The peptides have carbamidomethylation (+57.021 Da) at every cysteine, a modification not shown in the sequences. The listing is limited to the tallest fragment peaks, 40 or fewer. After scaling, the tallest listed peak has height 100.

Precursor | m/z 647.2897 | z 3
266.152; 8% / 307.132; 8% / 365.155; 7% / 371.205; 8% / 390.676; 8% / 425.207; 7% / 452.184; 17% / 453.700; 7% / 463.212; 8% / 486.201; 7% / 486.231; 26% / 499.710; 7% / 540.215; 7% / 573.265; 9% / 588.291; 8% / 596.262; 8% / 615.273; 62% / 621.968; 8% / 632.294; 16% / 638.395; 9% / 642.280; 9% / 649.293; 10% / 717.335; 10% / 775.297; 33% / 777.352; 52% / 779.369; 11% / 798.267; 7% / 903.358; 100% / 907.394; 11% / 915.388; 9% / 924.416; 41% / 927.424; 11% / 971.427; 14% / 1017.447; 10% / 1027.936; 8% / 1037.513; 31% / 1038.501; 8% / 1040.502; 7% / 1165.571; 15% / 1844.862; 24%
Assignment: RDVDECQLFQDQVCK [confident, 99%]
Chemical formula: C79H126N24O29S2 | Precursor error: -4.7 ppm | Source protein: Latent-transforming growth factor beta-binding protein 4 (Ltbp4, Q8K4G1) | Position in protein: 1294-1308 | Observed mass: 1938.847 Da
Assignments:
266.152; 8% "none" / 307.132; 8% "none" / 365.155; 7% "none" / 371.205; 8% "b(3)+" / 390.676; 8% "none" / 425.207; 7% "none" / 452.184; 17% "b(7)++" / 453.700; 7% "none" / 463.212; 8% "none" / 486.201; 7% "none" / 486.231; 26% "b(4)+" / 499.710; 7% "none" / 540.215; 7% "none" / 573.265; 9% "b(9)-H2O++" / 588.291; 8% "none" / 596.262; 8% "none" / 615.273; 62% "b(5)+" / 621.968; 8% "none" / 632.294; 16% "none" / 638.395; 9% "none" / 642.280; 9% "none" / 649.293; 10% "y(5)+" / 717.335; 10% "none" / 775.297; 33% "b(6)+" / 777.352; 52% "y(6)+" / 779.369; 11% "none" / 798.267; 7% "none" / 903.358; 100% "b(7)+" / 907.394; 11% "y(7)-NH3+" / 915.388; 9% "none" / 924.416; 41% "y(7)+" / 927.424; 11% "none" / 971.427; 14% "none" / 1017.447; 10% "none" / 1027.936; 8% "none" / 1037.513; 31% "y(8)+" / 1038.501; 8% "none" / 1040.502; 7% "none" / 1165.571; 15% "y(9)+" / 1844.862; 24% "none"

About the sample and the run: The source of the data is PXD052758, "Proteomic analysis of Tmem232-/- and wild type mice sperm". Sample source (organism): Mus musculus. Sample conditions: material: sperm from caudal epididymis; time: 8 weeks old; multiplexed genotypes: Tmem232 knockout and wild type. Protein digestion was performed with trypsin. Measurements were performed with timsTOF Pro as the instrument. Charge deconvolution was applied to those fragments whose charge was readable.